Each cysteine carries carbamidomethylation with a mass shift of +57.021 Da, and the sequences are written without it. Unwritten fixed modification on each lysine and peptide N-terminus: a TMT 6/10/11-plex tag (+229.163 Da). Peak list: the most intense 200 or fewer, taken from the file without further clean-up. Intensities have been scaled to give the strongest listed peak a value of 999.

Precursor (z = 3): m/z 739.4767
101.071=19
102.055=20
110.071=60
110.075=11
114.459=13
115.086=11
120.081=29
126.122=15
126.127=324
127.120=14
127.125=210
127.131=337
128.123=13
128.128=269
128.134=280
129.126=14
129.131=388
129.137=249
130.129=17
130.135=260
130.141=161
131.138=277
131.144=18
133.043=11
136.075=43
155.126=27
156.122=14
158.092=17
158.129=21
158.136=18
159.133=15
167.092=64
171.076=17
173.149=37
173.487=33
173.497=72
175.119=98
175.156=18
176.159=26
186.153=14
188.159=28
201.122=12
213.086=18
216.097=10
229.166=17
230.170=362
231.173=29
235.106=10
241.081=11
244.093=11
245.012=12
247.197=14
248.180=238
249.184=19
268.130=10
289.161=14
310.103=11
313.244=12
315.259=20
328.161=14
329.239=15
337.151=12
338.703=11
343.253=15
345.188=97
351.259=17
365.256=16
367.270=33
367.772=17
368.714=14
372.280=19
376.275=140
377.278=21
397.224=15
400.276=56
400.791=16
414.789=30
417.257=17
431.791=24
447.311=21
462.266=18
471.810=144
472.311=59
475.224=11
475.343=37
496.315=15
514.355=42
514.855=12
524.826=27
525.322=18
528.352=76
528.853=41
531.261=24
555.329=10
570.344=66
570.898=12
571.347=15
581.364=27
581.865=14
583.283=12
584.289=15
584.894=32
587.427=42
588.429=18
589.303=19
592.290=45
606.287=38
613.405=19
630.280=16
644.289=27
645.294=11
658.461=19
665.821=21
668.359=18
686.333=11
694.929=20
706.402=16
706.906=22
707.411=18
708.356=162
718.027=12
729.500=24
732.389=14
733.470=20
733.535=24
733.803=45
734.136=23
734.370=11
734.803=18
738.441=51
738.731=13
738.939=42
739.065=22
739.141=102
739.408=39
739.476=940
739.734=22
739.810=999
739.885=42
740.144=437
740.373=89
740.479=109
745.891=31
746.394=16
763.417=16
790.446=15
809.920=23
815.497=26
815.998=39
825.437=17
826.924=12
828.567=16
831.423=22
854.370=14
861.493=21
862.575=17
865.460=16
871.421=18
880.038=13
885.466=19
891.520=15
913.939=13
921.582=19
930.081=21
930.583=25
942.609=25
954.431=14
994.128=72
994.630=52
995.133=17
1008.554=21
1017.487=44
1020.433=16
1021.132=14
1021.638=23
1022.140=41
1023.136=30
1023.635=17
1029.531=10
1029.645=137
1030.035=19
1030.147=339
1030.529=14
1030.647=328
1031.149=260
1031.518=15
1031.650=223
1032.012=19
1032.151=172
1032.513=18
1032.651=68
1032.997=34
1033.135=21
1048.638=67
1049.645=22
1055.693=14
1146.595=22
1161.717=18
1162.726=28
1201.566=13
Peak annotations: y1 (376.28), y2 (733.54), y2++ (367.27), y3 (862.58), y3++ (431.79), y4++ (496.32), y5 (1048.64), y5++ (524.83), y6 (1161.72), y6++ (581.36), y8++ (694.93), y11++ (815.50), b1 (587.43), b2 (658.46), b3 (729.50), b3++ (365.26), b4 (828.57), b4++ (414.79), b5 (942.61), b5++ (471.81), b6 (1055.69), b6++ (528.35), b7++ (584.89), b8++ (613.41), precursor-H2O+++ (733.47), precursor-NH3+++ (733.80), precursor+++ (739.48), Imm-E (102.06), cleaved tag (230.17), reporter (126.12), reporter (126.13), reporter (127.12), reporter (127.13), reporter (127.13), reporter (128.12), reporter (128.13), reporter (128.13), reporter (129.13), reporter (129.13), reporter (129.14), reporter (130.13), reporter (130.14), reporter (130.14), reporter (131.14), reporter (131.14), cleaved tag isotope (231.17), y2++ isotope (367.77), y1 isotope (377.28), b5++ isotope (472.31), b6++ isotope (528.85), y6++ isotope (581.87), b1 isotope (588.43), precursor-NH3+++ isotope (734.14), precursor+++ isotope (739.81), precursor+++ 2nd isotope (740.14), precursor+++ 3rd isotope (740.48), y11++ isotope (816.00), y5 isotope (1049.65)
Candidate sequences:
* KAAVNLLGEEKK, probability 99%
Mods: only the fixed ones
Chemical formula: C89[13C]16H182N20[15N]4O26
Error: +0.3 ppm
Matched intensity: 58%
Bond coverage: 11 of 11
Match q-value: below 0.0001
Order not fixed by the main ion series: none

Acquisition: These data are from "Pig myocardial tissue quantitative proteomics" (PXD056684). The biological material was derived from Sus scrofa domesticus. The sample: strain: Large White; material: myocardial tissue. Enzyme: trypsin. Tandem mass spectra were obtained on Orbitrap Fusion by means of HCD fragmentation.